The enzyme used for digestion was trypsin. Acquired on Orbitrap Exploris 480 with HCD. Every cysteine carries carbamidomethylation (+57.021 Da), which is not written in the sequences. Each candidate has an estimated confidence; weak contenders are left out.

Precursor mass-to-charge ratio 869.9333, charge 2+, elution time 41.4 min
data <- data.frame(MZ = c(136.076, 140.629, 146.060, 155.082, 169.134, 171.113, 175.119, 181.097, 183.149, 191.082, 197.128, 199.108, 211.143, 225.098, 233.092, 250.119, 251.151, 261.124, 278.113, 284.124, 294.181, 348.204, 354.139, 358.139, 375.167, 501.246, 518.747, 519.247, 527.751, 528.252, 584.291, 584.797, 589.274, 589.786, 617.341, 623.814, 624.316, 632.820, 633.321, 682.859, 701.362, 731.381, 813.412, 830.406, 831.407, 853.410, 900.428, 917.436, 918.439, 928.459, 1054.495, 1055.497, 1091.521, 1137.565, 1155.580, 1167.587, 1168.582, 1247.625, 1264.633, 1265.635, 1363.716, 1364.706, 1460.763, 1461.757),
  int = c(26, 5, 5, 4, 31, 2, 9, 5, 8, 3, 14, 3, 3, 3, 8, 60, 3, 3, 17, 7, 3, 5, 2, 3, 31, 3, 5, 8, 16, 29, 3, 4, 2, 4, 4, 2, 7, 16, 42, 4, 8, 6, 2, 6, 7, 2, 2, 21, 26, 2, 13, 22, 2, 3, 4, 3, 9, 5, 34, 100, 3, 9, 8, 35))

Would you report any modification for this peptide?
No.

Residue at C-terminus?
Arginine, R.

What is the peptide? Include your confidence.
DYPVPLHSESIYYR (good, 90%)

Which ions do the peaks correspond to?
Y immonium at 136.076, y1 at 175.119, int. PVP at 294.181, int. PLH at 348.204, int. HSE at 354.139, b3-H2O at 358.139, y3 at 501.246, y8-H2O²⁺ at 518.747, y8²⁺ at 527.751, y9²⁺ at 584.291, y10-H2O²⁺ at 623.814, y10²⁺ at 632.820, y5 at 701.362, y6 at 830.406, y7 at 917.436, y8 at 1054.495, y9 at 1167.587, y10 at 1264.633, y12 at 1460.763